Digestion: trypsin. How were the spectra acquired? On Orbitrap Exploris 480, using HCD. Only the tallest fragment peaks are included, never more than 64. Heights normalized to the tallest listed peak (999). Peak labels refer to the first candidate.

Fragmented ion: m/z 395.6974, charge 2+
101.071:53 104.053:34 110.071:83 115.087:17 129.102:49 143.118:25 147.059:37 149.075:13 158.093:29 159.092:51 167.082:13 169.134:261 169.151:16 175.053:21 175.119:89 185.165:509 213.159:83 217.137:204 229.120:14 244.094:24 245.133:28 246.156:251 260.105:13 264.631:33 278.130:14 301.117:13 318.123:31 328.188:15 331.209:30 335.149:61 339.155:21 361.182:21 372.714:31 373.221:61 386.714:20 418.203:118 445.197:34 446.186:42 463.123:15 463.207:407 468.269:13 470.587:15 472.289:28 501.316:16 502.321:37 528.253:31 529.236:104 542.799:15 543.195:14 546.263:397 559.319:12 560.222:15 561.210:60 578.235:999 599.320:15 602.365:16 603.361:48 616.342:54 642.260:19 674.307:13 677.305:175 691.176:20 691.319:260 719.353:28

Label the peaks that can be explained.
101.071 is imm. Q | 158.093 is y1-NH3 | 175.119 is y1 | 185.165 is a2 | 213.159 is b2 | 229.120 is int. ID | 244.094 is int. DQ | 278.130 is y2 | 318.123 is y3-NH3 | 328.188 is b3 | 335.149 is y3 | 445.197 is y4-H2O | 446.186 is y4-NH3 | 463.207 is y4 | 560.222 is y5-H2O | 561.210 is y5-NH3 | 578.235 is y5 | 691.319 is y6

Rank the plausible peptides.
VIDQGCR 99%